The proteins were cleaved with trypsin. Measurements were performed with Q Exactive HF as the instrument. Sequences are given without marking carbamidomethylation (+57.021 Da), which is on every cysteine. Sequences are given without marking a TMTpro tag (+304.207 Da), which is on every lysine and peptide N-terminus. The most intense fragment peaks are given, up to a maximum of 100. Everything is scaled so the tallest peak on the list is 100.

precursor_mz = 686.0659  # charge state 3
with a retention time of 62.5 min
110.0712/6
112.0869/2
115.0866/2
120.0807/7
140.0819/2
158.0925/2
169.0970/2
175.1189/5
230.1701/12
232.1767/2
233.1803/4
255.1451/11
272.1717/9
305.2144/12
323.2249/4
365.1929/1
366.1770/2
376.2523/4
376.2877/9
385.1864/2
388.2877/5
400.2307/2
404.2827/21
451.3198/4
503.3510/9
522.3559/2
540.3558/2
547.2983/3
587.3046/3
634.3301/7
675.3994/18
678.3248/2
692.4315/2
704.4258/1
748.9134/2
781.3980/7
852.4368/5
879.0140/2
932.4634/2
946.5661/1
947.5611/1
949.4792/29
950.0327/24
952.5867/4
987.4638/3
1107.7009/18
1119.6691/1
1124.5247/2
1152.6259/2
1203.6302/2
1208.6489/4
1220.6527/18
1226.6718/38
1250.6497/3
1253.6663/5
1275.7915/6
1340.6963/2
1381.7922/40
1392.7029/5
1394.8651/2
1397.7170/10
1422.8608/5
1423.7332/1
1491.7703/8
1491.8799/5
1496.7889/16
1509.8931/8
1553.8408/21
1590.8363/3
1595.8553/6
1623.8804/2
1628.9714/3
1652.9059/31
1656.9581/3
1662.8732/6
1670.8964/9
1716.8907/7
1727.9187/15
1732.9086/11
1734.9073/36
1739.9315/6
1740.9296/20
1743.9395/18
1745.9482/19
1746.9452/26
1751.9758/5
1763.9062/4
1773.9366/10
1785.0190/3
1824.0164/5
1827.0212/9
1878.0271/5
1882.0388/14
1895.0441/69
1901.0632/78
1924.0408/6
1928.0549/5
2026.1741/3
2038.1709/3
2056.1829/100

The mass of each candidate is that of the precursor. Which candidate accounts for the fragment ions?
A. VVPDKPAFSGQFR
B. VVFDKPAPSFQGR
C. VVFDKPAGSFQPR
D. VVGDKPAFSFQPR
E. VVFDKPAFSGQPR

Answer: D

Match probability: 0.99
Fragment annotation:
112.0869	immonium R-NH3
120.0807	immonium F
158.0925	y1-NH3
175.1189	y1
255.1451	y2-NH3
272.1717	y2
305.2144	tag ion
376.2877	a1
400.2307	y3
404.2827	b1
503.3510	b2
547.2983	y4
634.3301	y5
675.3994	b4
678.3248	internal PAFSFQ
704.4258	internal VGDK
748.9134	y10(2+)
781.3980	y6
852.4368	y7
932.4634	y8-NH3
1107.7009	b5
1275.7915	b7
1381.7922	y9
1394.8651	a8
1422.8608	b8
1491.8799	b9-H2O
1509.8931	b9
1553.8408	y11
1628.9714	a10
1652.9059	y12
1656.9581	b10
1785.0190	b11
2056.1829	p